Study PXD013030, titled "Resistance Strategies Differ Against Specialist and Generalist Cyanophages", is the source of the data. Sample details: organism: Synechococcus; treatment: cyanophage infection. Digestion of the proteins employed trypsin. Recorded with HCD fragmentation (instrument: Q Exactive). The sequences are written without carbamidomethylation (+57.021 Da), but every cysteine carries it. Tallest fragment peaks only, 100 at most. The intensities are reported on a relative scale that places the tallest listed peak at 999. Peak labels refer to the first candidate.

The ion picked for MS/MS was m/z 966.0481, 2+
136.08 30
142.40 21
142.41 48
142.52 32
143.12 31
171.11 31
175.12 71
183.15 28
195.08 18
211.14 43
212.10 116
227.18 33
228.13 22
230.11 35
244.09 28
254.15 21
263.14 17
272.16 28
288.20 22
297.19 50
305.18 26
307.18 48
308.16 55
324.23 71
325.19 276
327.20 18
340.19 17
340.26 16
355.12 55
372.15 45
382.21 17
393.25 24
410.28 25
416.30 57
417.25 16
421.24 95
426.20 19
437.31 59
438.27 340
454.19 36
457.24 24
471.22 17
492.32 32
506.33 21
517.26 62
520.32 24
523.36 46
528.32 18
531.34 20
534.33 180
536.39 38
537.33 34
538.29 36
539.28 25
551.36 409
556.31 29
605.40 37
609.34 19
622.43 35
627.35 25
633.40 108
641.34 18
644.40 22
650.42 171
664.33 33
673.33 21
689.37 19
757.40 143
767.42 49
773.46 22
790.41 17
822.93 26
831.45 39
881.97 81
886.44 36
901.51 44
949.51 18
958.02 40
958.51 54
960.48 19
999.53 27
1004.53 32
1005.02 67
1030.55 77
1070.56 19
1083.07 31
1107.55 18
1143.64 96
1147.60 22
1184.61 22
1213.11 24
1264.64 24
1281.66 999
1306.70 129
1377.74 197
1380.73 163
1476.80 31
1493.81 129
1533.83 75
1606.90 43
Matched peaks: y11 (1281.66), b5 (551.36), b4 (438.27), b3 (325.19), b5-17 (534.33), b6 (650.42), y12 (1380.73), y6 (757.40), y13 (1493.81), b2 (212.10), b6-17 (633.40), b4-17 (421.24), int PLL (324.23), y1 (175.12), int PLLL (437.31), b3-17 (308.16), a3 (297.19), b3-18 (307.18), a5 (523.36), int PL (211.14), y14 (1606.90), y7 (886.44), a6 (622.43), int LL (227.18), int PL-28 (183.15), y8 (999.53), y11-17 (1264.64), y10 (1184.61), y9 (1070.56), b2-17 (195.08), y11(2+) (641.34), int VPNA (382.21), int IEP (340.19), int LLL (340.26), y3 (417.25)
Putative peptide: NPLLLVPNAIEPGWLER [probable, 90%]
Modified residues: none
Elemental formula: C90H143N23O24
Precursor error: +7.3 ppm
Intensity explained: 62%
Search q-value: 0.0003
Residues whose order the peaks leave open: N1-P2, P12-W14, L15-E16